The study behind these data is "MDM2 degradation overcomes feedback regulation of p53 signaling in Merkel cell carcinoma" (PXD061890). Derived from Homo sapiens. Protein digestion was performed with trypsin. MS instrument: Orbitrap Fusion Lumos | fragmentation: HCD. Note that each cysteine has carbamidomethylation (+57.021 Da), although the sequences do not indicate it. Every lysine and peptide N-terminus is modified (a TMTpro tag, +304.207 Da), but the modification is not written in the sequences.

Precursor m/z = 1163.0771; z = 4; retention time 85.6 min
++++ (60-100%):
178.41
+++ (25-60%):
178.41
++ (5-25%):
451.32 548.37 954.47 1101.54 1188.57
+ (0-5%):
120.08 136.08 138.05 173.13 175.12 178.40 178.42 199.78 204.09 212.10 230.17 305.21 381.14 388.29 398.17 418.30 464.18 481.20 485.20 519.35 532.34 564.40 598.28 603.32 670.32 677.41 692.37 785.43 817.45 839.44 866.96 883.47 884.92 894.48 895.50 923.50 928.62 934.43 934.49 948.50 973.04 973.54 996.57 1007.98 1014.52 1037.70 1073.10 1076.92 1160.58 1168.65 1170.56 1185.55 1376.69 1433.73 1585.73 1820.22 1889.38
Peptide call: INCFDFSPNGETVISSSDDDSIVLYDCQEGKPK - 0.99
Modifications: only the fixed ones; Calculated mass: 4648.2771 Da; Precursor error: +0.5 ppm; Matched intensity: 30%; Cleavages seen: 16 of 32; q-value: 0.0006; Measured neutral mass: 4648.279 Da; Stretches of unproven order: P8-E11, T12-D20, S21-I22, D26-E29, G30-K31
Annotated peaks: 120.08 = Imm-F, 136.08 = Imm-Y, 305.21 = cleaved tag, 398.17 = PNGE internal, 418.30 = b1, 451.32 = y1, 519.35 = y4(2+), 532.34 = b2, 548.37 = y2, 598.28 = PNGETV internal, 692.37 = b3, 785.43 = y8(2+), 839.44 = b4, 866.96 = y9(2+), 923.50 = y10(2+), 954.47 = b5, 973.04 = y11(2+), 973.54 = y11(2+) M+1, 1037.70 = y4, 1073.10 = y13(2+), 1101.54 = b6, 1160.58 = a7, 1170.56 = b7-H2O, 1188.57 = b7, 1585.73 = b11